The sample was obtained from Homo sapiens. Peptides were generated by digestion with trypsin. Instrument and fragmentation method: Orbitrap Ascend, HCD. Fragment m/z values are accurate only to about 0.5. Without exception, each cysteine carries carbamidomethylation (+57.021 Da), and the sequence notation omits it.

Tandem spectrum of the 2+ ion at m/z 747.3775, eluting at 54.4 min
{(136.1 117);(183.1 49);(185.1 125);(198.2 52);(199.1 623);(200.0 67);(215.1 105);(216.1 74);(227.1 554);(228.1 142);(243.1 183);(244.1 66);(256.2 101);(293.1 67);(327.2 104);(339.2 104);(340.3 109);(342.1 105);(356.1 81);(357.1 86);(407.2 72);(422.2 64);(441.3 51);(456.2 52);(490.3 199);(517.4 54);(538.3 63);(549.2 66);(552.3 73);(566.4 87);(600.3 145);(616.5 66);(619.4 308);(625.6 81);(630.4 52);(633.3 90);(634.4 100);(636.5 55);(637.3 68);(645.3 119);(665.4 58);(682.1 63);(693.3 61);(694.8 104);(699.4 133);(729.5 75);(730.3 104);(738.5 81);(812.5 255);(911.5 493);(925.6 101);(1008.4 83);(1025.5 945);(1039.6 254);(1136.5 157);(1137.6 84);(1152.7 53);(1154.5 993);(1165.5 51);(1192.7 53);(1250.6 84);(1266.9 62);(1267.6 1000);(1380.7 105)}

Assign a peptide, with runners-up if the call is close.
{"LLLENYEEYAAR(+10.01)": "99%"}

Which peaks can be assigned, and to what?
136.1 imm. Y | 185.1 y1 | 199.1 a2 | 227.1 b2 | 256.2 y2 | 327.2 y3 | 340.3 b3 | 441.3 a4 | 456.2 y7++ | 490.3 y4 | 566.4 b5-NH3 | 619.4 y5 | 634.4 y10++ | 729.5 b6-NH3 | 730.3 y6-H2O | 738.5 precursor-H2O++ | 911.5 y7 | 1008.4 y8-NH3 | 1025.5 y8 | 1136.5 y9-H2O | 1137.6 y9-H2O 13C | 1154.5 y9 | 1250.6 y10-NH3 | 1267.6 y10 | 1380.7 y11

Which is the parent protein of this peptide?
Ubiquitin-conjugating enzyme E2 S (UBE2S, Q16763), residues 136 to 147.

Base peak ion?
m/z 1267.6 corresponds to y10, i.e. the last 10 residues (LENYEEYAAR), charge 1+.

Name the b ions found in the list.
b2 and b3.

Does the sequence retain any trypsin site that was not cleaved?
Count: 0.